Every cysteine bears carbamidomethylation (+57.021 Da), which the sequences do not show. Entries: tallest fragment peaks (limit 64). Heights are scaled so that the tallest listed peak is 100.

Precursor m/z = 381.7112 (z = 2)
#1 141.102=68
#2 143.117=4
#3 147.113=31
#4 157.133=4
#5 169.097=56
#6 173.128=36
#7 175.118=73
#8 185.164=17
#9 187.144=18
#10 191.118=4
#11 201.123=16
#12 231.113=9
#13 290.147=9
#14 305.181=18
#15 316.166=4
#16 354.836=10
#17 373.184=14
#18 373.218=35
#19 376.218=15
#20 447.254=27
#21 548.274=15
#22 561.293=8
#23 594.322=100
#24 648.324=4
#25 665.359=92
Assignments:
147.113: y1
305.181: y3
376.218: y4
447.254: y5
594.322: y6
665.359: y7
169.097: b2
316.166: b3
141.102: a2
290.147: internal AFA
Best candidate: PAFAAGTK, very high
Modifications: none
Elemental formula: C35H55N9O10
Error: +0.9 ppm
Bond coverage: 6 of 7
Specificity: one end was not made by the enzyme

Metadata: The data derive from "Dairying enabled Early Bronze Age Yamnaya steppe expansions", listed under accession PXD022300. Sample details: organism: Homo sapiens; material: dental calculus (ancient). The proteins underwent trypsin digestion. The measurements were made on Q Exactive HF.